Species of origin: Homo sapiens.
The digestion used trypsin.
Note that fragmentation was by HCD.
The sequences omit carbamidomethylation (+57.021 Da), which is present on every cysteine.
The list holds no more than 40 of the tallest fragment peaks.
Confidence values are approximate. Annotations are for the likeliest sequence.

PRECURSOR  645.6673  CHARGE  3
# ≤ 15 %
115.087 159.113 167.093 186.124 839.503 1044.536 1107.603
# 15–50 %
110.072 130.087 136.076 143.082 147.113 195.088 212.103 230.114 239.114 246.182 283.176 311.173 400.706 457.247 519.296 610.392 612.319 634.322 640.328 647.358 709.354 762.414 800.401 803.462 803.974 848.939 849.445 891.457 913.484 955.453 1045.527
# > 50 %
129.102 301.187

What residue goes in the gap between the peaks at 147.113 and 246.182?
For a gap of 99.069, the match is valine (V), with residue mass 99.068.

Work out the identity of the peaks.
ion	m/z
y1	147.113
y2	246.182
y4	519.296
y5	634.322
y6	762.414
y7	891.457
y13++	848.939
b2	239.114
b6	800.401
b6++	400.706
b7	913.484
b7++	457.247
b8	1044.536
y1-H2O	129.102
y1-NH3	130.087
immonium H	110.072
immonium Y	136.076
y13++ isotope	849.445

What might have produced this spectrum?
* THYRLELMEKDLCVK	confident, 99%
Apparently also in the isolation window: AASVPVKGSLGQGTAPVLPGK (3+, m/z 645.38): b2 143.082, b3 230.114, y3 301.187, y6 610.392, y9 839.503